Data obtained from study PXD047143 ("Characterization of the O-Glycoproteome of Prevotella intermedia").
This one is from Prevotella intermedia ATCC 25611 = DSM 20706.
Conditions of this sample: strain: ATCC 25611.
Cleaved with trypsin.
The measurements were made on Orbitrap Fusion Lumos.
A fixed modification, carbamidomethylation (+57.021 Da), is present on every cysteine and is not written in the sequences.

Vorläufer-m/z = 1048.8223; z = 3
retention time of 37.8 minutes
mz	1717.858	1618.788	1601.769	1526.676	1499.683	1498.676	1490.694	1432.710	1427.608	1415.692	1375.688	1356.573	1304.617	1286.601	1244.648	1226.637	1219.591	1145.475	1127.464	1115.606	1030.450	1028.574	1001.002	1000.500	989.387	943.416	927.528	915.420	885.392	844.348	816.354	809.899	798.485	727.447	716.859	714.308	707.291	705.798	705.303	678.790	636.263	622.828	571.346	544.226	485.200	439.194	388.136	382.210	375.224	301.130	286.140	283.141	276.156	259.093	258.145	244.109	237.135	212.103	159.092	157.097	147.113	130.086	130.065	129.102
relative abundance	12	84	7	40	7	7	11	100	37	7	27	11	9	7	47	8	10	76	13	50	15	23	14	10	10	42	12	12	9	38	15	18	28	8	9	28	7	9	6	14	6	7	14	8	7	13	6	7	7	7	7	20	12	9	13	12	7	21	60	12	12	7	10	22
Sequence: GVEEEYHVSDPNAVWGMESTEARPVVEK 99%
Molecular formula: C136H206N36O48S
Error: -1.8 ppm
Backbone bonds with an ion: 23 of 27
Observed mass: 3143.445 Da
Identified fragments:
m/z 129.102: a2
m/z 130.086: y1-NH3
m/z 147.113: y1
m/z 157.097: b2
m/z 159.092: W immonium
m/z 212.103: int. PN
m/z 237.135: int. HV
m/z 244.109: int. WG
m/z 258.145: a3
m/z 259.093: int. EE
m/z 276.156: y2
m/z 283.141: int. PNA
m/z 286.140: b3
m/z 301.130: int. YH
m/z 375.224: y3
m/z 382.210: int. PNAV
m/z 388.136: int. EEE
m/z 439.194: int. HVSD
m/z 544.226: b5
m/z 571.346: y5
m/z 622.828: y11++
m/z 678.790: b12++
m/z 705.303: b13-H2O++
m/z 705.798: b13-NH3++
m/z 707.291: b6
m/z 714.308: b13++
m/z 716.859: y13++
m/z 727.447: y6
m/z 798.485: y7
m/z 809.899: y14++
m/z 816.354: a7
m/z 844.348: b7
m/z 885.392: b16++
m/z 915.420: a8
m/z 927.528: y8
m/z 943.416: b8
m/z 1000.500: y18++
m/z 1001.002: y18++ M+1
m/z 1028.574: y9
m/z 1030.450: b9
m/z 1115.606: y10
m/z 1127.464: b10-H2O
m/z 1145.475: b10
m/z 1219.591: y22++
m/z 1226.637: y11-H2O
m/z 1244.648: y11
m/z 1356.573: b12
m/z 1375.688: y12
m/z 1415.692: y13-NH3
m/z 1427.608: b13
m/z 1432.710: y13
m/z 1498.676: a14
m/z 1499.683: b27++
m/z 1526.676: b14
m/z 1601.769: y14-NH3
m/z 1618.788: y14
m/z 1717.858: y15